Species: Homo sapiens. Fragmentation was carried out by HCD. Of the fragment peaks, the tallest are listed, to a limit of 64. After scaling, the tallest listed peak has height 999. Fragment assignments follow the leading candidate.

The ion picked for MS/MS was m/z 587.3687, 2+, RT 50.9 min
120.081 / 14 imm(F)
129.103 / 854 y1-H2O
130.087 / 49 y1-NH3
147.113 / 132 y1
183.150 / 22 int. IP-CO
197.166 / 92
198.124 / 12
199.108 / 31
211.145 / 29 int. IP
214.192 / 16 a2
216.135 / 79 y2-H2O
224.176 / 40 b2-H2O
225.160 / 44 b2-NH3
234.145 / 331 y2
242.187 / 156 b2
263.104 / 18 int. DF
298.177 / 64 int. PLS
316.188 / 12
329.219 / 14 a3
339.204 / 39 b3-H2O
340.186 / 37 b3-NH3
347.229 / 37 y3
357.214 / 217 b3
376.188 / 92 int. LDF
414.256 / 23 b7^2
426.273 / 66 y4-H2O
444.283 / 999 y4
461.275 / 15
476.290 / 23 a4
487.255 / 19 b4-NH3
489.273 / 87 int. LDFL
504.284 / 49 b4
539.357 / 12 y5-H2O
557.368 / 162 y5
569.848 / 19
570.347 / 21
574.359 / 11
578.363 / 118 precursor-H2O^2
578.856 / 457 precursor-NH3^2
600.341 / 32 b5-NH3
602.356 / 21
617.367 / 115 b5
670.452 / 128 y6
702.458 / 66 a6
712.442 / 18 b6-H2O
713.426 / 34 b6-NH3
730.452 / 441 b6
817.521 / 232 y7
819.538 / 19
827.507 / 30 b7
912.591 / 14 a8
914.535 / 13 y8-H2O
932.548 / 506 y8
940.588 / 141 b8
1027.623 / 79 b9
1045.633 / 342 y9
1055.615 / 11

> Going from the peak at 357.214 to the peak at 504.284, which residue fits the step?
The gap is 147.070, which matches phenylalanine (F), residue mass 147.068.

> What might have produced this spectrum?
KLDFLIPLSK (prob. 99%)

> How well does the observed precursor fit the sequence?
The m/z calculates to 587.3657, so the error is +5.1 ppm.

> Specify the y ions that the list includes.
y1, y2, y3, y4, y5, y6, y7, y8 and y9.

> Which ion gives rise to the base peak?
Assignment for m/z 444.283: y4, i.e. the last 4 residues (PLSK), charge 1+.